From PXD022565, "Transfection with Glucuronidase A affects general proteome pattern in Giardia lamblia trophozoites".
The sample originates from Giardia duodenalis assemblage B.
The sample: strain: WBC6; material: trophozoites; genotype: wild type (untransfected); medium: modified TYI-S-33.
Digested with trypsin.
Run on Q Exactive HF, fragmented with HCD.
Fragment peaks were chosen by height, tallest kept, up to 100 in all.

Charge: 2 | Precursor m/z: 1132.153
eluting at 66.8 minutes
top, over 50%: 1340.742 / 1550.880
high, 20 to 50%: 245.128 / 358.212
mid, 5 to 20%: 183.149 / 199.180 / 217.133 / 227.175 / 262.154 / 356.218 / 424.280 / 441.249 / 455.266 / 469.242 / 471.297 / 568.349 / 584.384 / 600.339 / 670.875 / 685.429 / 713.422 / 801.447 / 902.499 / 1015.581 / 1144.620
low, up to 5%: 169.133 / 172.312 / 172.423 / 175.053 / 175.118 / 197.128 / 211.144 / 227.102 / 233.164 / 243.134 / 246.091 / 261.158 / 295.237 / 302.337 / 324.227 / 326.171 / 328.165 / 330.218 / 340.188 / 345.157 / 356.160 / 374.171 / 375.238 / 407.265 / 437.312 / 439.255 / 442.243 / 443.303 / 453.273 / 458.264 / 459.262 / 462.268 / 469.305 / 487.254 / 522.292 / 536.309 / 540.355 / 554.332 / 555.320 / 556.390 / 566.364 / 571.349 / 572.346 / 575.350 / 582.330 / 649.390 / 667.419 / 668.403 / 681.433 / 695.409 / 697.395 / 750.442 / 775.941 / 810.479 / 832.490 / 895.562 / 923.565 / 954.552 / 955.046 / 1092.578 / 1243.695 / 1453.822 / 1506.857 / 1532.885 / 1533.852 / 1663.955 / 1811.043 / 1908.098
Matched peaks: 169.133 is int PV-CO | 175.118 is y1 | 183.149 is int LP-CO | 197.128 is int PV | 199.180 is a2 | 211.144 is int LP | 227.102 is int EP | 227.175 is b2 | 233.164 is int FL-CO | 243.134 is int LE | 245.128 is y2-NH3 | 261.158 is int FL | 262.154 is y2 | 324.227 is int LPI | 326.171 is int PVE | 340.188 is int LEP | 356.160 is int EPF-H2O | 356.218 is b3 | 358.212 is y3-NH3 | 374.171 is int EPF | 375.238 is y3 | 407.265 is int PIPV | 439.255 is int IPVE | 453.273 is b4 | 455.266 is int PFLP | 462.268 is y4 | 471.297 is int FLPI | 487.254 is int LEPF | 536.309 is int PIPVE | 568.349 is int PFLPI | 572.346 is a5 | 575.350 is y5 | 582.330 is b5-H2O | 600.339 is b5 | 649.390 is int PIPVEL | 670.875 is y12++ | 685.429 is a6 | 695.409 is b6-H2O | 713.422 is b6 | 775.941 is y14++ | 801.447 is y7 | 810.479 is b7 | 832.490 is y15++ | 895.562 is a8 | 902.499 is y8 | 923.565 is b8 | 954.552 is y17++ | 955.046 is y17++ isotope | 1015.581 is y9 | 1144.620 is y10 | 1243.695 is y11 | 1340.742 is y12 | 1453.822 is y13 | 1532.885 is y14-H2O | 1533.852 is y14-NH3 | 1550.880 is y14 | 1663.955 is y15 | 1811.043 is y16 | 1908.098 is y17
Sequences that fit: {"LLEPFLPIPVELTPEISLSR": "firm, 99%"}
Modifications: none | Cleavages seen: 17 of 19 | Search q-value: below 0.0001 | Protein: Uridine kinase (QR46_3686, A0A132NQN9) | Location: 565-584 | Protein's organism: Giardia duodenalis | Measured neutral mass: 2262.291 Da | Order not fixed by the main ion series: P14-E15